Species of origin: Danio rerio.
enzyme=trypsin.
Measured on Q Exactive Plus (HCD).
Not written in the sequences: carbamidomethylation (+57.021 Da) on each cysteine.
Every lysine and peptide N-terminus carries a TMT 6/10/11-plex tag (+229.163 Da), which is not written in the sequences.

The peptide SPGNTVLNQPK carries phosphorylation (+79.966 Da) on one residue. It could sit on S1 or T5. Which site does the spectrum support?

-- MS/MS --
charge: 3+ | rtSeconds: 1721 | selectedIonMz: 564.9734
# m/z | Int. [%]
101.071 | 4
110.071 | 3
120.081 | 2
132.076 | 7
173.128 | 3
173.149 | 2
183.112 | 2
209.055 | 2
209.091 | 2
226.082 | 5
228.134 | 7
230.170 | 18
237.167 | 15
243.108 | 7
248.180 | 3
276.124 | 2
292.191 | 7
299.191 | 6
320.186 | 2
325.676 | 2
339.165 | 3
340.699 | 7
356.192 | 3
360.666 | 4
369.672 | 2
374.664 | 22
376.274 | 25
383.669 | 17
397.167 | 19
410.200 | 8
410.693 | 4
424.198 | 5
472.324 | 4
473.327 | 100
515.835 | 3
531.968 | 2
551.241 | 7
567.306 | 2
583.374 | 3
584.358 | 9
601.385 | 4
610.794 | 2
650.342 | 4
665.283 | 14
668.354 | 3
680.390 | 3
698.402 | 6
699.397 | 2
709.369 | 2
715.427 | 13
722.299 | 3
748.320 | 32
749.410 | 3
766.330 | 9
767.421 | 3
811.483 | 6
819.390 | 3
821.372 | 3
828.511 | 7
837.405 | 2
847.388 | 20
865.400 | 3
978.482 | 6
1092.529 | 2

The site that agrees with b(1) at 397.167, b(3) at 551.241 and b(4) at 665.283 is S1 and not T5. Modification site S1, peptide S(ph)PGNTVLNQPK.

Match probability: 0.99
Labelled peaks: y(1) = 376.274, y(2) = 473.327, y(2)^2 = 237.167, y(3) = 601.385, y(4) = 715.427, y(5) = 828.511, b(1) = 397.167, b(3) = 551.241, b(4) = 665.283, b(5) = 766.330, b(6) = 865.400, b(7) = 978.482, b(8) = 1092.529, y(3)-H2O = 583.374, y(3)-NH3 = 584.358, y(4)-NH3 = 698.402, y(5)-NH3 = 811.483, b(4)-H3PO4 = 567.306, b(5)-H3PO4 = 668.354, b(5)-H2O = 748.320, b(6)-H3PO4 = 767.421, b(6)-H2O = 847.388, a(6) = 837.405, internal LN = 228.134, internal NQ = 243.108, internal LNQ = 356.192, imm(Q) = 101.071, tag ion = 230.170